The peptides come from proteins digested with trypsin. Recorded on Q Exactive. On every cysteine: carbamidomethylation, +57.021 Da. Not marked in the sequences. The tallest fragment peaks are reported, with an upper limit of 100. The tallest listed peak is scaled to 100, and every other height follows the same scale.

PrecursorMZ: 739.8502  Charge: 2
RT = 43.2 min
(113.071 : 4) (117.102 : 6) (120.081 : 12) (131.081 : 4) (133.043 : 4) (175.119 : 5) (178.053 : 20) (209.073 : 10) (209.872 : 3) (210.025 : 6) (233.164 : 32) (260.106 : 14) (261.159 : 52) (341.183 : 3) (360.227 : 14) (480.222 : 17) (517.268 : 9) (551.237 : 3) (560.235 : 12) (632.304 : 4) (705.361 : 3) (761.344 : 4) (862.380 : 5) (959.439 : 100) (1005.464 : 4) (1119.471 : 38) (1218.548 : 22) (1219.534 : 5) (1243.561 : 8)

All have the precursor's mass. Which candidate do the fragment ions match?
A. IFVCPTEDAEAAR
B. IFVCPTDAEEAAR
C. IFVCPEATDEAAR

Select A (IFVCPTEDAEAAR). Matched b and y ions: 12 for A, 10 for B and 9 for C.

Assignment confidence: confident
Fragment assignments:
175.119: y1+
517.268: y5+
632.304: y6+
761.344: y7+
862.380: y8+
959.439: y9+
480.222: y9++
1119.471: y10+
560.235: y10++
1218.548: y11+
261.159: b2+
360.227: b3+
551.237: y10-H2O++
233.164: a2+
260.106: int. VC
120.081: F immonium
133.043: C(cam) immonium